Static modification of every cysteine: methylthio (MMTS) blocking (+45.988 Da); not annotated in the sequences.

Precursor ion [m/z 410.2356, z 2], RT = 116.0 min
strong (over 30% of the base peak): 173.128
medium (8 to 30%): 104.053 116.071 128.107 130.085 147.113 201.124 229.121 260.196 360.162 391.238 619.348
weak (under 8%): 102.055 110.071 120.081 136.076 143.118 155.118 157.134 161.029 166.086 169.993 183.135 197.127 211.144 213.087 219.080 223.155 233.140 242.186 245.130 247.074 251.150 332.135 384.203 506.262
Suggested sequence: SILDMLK, 0.98
Calculated mass: 818.4572 Da
Precursor mass error: -0.6 ppm
Bond coverage: 5 of 6
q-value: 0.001
From protein: Pyruvate kinase (pyk, A0A3X8Y6M6)
Protein positions: 115-121
Protein's organism: Campylobacter jejuni
Labelled peaks: 173.13 [a2] | 619.35 [y5] | 104.05 [M immonium] | 147.11 [y1] | 260.20 [y2] | 201.12 [b2] | 130.09 [y1-NH3] | 391.24 [y3] | 506.26 [y4] | 247.07 [DM internal] | 219.08 [DM-CO internal] | 245.13 [ML internal] | 242.19 [y2-H2O]

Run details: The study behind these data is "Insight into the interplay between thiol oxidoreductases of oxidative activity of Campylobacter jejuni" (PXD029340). The sample analysed here came from Campylobacter jejuni subsp. jejuni 81116. The peptides come from proteins digested with trypsin. The measurements were made on Q Exactive.